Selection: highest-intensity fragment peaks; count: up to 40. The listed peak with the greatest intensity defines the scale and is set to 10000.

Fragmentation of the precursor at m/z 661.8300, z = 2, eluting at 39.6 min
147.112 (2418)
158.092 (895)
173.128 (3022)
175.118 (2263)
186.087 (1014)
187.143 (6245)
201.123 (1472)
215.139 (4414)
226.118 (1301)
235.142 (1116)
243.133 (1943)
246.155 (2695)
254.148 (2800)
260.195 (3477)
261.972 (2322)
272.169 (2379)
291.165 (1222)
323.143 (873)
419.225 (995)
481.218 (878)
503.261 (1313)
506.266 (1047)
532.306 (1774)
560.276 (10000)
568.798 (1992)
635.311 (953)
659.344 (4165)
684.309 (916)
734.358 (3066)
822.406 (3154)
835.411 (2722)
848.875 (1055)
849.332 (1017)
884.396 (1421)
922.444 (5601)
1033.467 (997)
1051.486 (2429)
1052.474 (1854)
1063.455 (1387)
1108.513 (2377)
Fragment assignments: 922.44 = y10, 734.36 = y8, 254.15 = b3-H2O, 835.41 = y9, 1051.49 = y11, 147.11 = y1, 532.31 = y6, 291.17 = y3, 1033.47 = y11-H2O, 419.23 = y5
ID: ASLESTSDLGASGK
Certainty: 90%
Next best: none in contention
Modifications: none | Formula: C53H91N15O24 | Theoretical neutral mass: 1321.6361 Da | Precursor mass error: +7.0 ppm | Intensity explained: 26% | Cleavages seen: 8 of 13 | Species: Homo sapiens | Precursor neutral mass: 1321.645 Da

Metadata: The sample was taken from Homo sapiens. Sample details: strain: RPTEC/TERT1; material: renal proximal tubular epithelial cells; genotype: APEX2 only; extract: streptavidin enrichment of biotinylated proteins. The sample was digested using trypsin. Measured on Q Exactive.